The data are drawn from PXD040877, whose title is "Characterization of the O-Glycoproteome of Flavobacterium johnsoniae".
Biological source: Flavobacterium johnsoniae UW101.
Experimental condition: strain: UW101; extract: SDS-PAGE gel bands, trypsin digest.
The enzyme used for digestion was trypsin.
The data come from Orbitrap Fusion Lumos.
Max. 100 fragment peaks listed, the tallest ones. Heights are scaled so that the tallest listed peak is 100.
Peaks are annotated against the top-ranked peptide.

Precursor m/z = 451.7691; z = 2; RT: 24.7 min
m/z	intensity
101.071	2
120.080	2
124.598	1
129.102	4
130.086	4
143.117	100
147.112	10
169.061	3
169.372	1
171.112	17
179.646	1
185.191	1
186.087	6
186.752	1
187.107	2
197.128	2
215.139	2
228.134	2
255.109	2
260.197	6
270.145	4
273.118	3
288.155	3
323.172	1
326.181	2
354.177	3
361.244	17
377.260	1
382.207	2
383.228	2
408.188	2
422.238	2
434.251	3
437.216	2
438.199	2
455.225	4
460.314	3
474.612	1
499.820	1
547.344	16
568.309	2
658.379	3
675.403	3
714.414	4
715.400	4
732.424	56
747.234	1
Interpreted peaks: 147.112 = y1 +K; 260.197 = y2 +L; 361.244 = y3 +T; 460.314 = y4 +V; 547.344 = y5 +S; 675.403 = y6 +Q; 732.424 = y7 +G; 171.112 = b2 +GI; 228.134 = b3 +G; 129.102 = y1-H2O; 130.086 = y1-NH3; 658.379 = y6-NH3; 714.414 = y7-H2O; 715.400 = y7-NH3; 143.117 = a2; 186.087 = internal GQ; 187.107 = internal SV; 197.128 = internal TL-H2O; 215.139 = internal TL; 255.109 = internal GQS-H2O; 270.145 = internal SVT-H2O; 273.118 = internal GQS; 288.155 = internal SVT; 101.071 = imm. Q
Hits:
1. GIGQSVTLK | confident
Mods: none | Chemical formula: C39H71N11O13 | Calculated monoisotopic mass: 901.5233 Da | Precursor error: +0.4 ppm | Bond coverage: 7 of 8 | From protein: PKD domain containing protein (Fjoh_0604, A5FMD4) | Residues: 463-471 | Organism: Flavobacterium johnsoniae | Measured neutral mass: 901.524 Da